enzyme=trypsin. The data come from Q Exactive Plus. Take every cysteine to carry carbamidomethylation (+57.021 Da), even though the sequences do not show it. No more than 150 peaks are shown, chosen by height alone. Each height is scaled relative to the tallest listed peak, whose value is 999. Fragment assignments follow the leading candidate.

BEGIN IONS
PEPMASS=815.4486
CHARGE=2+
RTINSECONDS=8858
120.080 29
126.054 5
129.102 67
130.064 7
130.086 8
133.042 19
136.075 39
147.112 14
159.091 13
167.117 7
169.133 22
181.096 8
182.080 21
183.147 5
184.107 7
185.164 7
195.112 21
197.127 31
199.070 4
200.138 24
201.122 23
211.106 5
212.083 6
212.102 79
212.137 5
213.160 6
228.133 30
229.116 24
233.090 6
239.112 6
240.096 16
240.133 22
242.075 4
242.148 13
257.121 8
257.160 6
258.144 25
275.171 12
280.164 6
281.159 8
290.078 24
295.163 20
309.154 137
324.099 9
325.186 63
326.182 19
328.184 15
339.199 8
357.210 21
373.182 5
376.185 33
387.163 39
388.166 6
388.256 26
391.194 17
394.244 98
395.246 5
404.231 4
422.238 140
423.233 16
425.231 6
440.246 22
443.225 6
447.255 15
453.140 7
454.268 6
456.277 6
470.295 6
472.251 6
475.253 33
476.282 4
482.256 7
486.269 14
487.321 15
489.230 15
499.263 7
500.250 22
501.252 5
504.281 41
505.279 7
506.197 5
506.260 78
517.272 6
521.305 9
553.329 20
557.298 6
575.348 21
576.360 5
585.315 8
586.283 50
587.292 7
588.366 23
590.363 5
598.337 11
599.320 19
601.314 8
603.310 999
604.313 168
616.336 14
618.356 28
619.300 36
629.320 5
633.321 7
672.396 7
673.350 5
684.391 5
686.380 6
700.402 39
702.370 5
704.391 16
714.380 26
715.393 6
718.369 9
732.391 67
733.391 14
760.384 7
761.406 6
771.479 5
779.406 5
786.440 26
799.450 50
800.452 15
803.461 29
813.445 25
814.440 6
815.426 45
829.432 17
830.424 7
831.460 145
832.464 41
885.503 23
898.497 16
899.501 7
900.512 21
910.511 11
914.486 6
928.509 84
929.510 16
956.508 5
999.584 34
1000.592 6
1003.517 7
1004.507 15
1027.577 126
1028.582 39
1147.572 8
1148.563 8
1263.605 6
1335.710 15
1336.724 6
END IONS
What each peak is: 182.080 y1 +Y; 295.163 y2 +L; 506.260 y4 +PN; 603.310 y5 +P; 702.370 y6 +V; 898.497 y8 +VP; 229.116 b2 +VE; 357.210 b3 +K; 504.281 b4 +F; 619.300 b5 +D; 732.391 b6 +L; 831.460 b7 +V; 928.509 b8 +P; 1027.577 b9 +V; 1335.710 b12 +PPN; 391.194 y3-H2O; 489.230 y4-NH3; 586.283 y5-NH3; 211.106 b2-H2O; 339.199 b3-H2O; 486.269 b4-H2O; 714.380 b6-H2O; 813.445 b7-H2O; 910.511 b8-H2O; 201.122 a2; 476.282 a4; 704.391 a6; 803.461 a7; 900.512 a8; 999.584 a9; 167.117 internal PP-CO; 169.133 internal VP-CO; 184.107 internal PN-CO; 185.164 internal LV-CO; 195.112 internal PP; 197.127 internal VP; 200.138 internal NL-CO; 212.102 internal PN; 213.160 internal LV; 228.133 internal NL; 240.133 internal EK-H2O; 258.144 internal EK; 309.154 internal PPN; 325.186 internal PNL; 328.184 internal DLV; 376.185 internal FDL; 422.238 internal PPNL; 475.253 internal FDLV; 618.356 internal PVPPNL; 120.080 immonium F; 136.075 immonium Y; 587.292 y5-NH3 isotope; 604.313 y5 isotope; 733.391 b6 isotope; 832.464 b7 isotope; 899.501 y8 isotope; 929.510 b8 isotope; 1000.592 a9 isotope; 1028.582 b9 isotope; 1336.724 b12 isotope
Peptide: VEKFDLVPVPPNLY (prob. 99%)
Cleavages seen: 11 of 13
Protein match: Gelsolin (GSN, Q3SX14)
Taxon: Bos taurus